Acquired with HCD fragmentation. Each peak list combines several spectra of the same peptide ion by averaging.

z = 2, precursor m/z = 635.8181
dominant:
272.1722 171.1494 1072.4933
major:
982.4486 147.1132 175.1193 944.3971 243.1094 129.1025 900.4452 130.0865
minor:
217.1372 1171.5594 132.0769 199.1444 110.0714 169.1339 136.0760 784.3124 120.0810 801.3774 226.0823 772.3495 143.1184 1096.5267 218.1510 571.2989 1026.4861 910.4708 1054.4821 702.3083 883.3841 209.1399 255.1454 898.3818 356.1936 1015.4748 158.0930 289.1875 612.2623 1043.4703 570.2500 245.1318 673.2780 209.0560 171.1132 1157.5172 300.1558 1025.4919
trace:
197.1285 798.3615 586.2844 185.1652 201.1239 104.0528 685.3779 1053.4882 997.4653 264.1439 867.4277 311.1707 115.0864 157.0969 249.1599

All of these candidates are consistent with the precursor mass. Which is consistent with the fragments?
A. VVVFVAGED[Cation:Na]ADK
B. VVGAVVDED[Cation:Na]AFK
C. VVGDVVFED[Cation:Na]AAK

Chosen: C (VVGDVVFED[Cation:Na]AAK). Matched b and y ions per candidate: 5 for A, 7 for B and 13 for C.

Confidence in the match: almost certain
Fragment matches: Imm-F = 120.08, y1-H2O = 129.10, y1-NH3 = 130.09, y1 = 147.11, internal VG = 157.10, a2 = 171.15, b2 = 199.14, y2-NH3 = 201.12, internal D[Cation:Na]A = 209.06, y2 = 218.15, y3 = 289.19, y11^2+ = 586.28, y6 = 702.31, y7 = 801.38, y8 = 900.45, b9 = 982.45, y9-H2O = 997.47, y9 = 1015.47, a10 = 1025.49, b10 = 1053.49, y10-H2O = 1054.48, y10 = 1072.49, y11 = 1171.56